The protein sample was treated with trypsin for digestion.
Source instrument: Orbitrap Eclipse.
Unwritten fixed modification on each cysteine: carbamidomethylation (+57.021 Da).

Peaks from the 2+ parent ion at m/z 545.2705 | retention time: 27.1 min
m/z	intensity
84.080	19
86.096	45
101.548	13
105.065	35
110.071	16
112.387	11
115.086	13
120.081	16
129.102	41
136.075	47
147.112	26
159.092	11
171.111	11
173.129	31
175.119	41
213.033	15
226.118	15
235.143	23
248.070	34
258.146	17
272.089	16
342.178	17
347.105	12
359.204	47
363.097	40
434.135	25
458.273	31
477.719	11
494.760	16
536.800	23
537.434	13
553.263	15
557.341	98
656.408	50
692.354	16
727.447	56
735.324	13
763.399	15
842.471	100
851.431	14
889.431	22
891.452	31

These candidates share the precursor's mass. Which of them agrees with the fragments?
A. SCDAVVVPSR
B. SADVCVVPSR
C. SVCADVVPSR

Best fit: A

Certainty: near certain
Interpreted peaks: internal AV at 171.11 | y1 at 175.12 | b2 at 248.07 | y3-NH3 at 342.18 | y3 at 359.20 | b3 at 363.10 | b4 at 434.14 | y4 at 458.27 | y5 at 557.34 | y6 at 656.41 | y7 at 727.45 | y8 at 842.47